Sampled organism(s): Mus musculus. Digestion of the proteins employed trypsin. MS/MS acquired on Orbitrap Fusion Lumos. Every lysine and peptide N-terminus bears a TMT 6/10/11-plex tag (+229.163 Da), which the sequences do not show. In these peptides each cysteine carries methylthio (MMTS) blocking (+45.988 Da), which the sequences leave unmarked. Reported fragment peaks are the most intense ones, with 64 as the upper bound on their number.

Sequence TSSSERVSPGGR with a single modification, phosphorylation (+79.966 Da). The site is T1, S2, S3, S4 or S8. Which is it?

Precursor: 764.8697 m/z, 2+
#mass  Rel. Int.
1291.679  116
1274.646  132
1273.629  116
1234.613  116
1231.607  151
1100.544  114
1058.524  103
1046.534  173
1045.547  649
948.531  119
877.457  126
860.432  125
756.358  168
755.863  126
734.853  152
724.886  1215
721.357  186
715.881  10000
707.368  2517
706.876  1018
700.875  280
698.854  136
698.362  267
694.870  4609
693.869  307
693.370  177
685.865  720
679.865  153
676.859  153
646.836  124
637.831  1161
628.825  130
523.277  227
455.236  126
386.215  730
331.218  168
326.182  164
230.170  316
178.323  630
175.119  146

The site is S8, and the peptide is written TSSSERVS(ph)PGGR. The assignment to S8 agrees with b5 at 721.357 and b6 at 877.457, while the assignment to S4 does not. S8 accounts for b5 at 721.357 and b6 at 877.457, which S3 cannot do. The observation of b5 at 721.357 and b6 at 877.457 is consistent with S8 and inconsistent with S2.

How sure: firm
Assigned peaks:
  175.119 y1
  230.170 whole tag
  331.218 b1
  386.215 y4
  455.236 y5-H3PO4
  523.277 b8-H3PO4 2+
  628.825 b11-H3PO4 2+
  715.881 parent-H3PO4 2+
  721.357 b5
  755.863 parent-H2O 2+
  756.358 parent-NH3 2+
  860.432 b6-NH3
  877.457 b6
  1045.547 b8-H3PO4
  1100.544 y11-H3PO4